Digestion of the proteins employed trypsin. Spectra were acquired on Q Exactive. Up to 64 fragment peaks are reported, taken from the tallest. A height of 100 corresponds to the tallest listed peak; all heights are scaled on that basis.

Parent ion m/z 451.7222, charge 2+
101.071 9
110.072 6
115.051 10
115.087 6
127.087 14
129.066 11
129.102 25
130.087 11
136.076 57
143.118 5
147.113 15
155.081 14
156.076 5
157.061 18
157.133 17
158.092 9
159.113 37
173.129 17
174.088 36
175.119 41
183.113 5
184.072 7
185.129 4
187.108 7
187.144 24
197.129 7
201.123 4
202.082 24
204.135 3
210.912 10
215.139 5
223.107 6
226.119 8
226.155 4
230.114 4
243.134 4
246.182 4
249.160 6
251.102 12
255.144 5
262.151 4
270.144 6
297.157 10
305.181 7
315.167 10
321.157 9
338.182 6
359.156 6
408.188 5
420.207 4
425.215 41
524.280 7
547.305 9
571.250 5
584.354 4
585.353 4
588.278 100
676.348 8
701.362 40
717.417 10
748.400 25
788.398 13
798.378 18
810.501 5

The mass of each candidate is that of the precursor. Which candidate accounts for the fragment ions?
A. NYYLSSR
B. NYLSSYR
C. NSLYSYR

Best fit: C
Count the b and y ions that match: 3 for A, 4 for B and 8 for C.

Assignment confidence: 0.99
Identified fragments: Y immonium = 136.076 | y1-NH3 = 158.092 | internal SL-CO = 173.129 | a2 = 174.088 | y1 = 175.119 | internal SL-H2O = 183.113 | b2-H2O = 184.072 | internal SL = 201.123 | b2 = 202.082 | internal YS-CO = 223.107 | internal YS = 251.102 | b3-H2O = 297.157 | b3 = 315.167 | y2-NH3 = 321.157 | y2 = 338.182 | y3-NH3 = 408.188 | y3 = 425.215 | y4-NH3 = 571.250 | y4 = 588.278 | y5 = 701.362 | y6 = 788.398